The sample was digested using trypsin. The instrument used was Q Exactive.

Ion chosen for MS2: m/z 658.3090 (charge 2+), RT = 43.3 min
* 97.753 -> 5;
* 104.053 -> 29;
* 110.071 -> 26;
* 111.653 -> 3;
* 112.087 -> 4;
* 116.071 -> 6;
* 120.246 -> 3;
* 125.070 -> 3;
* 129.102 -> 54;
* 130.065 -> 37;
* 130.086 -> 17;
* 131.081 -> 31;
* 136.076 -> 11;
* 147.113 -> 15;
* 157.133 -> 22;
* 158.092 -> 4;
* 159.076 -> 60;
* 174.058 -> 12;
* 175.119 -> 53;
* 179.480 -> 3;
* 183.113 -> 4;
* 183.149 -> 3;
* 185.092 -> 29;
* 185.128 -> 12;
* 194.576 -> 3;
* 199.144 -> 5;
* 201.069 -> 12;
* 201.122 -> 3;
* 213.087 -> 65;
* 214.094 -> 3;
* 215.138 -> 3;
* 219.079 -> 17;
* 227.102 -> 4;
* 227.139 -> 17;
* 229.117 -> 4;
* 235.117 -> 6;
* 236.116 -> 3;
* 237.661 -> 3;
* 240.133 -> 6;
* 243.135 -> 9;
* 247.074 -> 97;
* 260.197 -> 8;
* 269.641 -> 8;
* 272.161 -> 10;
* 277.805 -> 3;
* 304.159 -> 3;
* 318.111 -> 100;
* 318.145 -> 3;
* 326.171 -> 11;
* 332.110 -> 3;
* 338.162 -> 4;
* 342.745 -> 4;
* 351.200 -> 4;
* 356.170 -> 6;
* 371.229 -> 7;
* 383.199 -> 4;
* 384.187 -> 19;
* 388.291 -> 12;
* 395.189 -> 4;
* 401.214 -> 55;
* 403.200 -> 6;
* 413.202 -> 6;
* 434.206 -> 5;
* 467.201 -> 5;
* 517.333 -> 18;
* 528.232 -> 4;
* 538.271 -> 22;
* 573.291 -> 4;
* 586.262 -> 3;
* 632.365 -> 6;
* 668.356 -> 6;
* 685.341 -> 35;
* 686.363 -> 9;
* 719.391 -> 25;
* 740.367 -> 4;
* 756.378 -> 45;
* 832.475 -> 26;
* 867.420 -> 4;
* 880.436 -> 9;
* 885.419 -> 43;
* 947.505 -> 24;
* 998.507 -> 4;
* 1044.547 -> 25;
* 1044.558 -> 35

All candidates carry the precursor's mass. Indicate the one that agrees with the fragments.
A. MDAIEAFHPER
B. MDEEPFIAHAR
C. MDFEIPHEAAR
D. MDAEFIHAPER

MDAIEAFHPER (A). Matched b and y ions stand at 10 for A, 2 for B, 2 for C and 6 for D.

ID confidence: high
Marked peaks: 318.111 b3, 247.074 b2, 401.214 y3, 175.119 y1, 756.378 y6, 885.419 y7, 685.341 y5, 104.053 imm. M, 110.071 imm. H, 157.133 internal-AI-CO, 538.271 y4, 384.187 y3-NH3, 219.079 a2, 185.128 internal-AI, 243.135 internal-IE, 235.117 internal-HP, 356.170 internal-AFH, 434.206 y7-H2O++, 158.092 y1-NH3, 383.199 y3-H2O, 998.507 y8, 227.102 internal-PE, 112.087 imm. R-NH3, 215.138 internal-IE-CO, 304.159 y2
Probably mixed in: SALPDLSDEKLK (2+, m/z 658.36): 147.113 y1, 159.076 b2, 260.197 y2, 272.161 b3, 388.291 y3, 517.333 y4, 632.365 y5, 719.391 y6, 832.475 y7, 947.505 y8, 1044.558 y9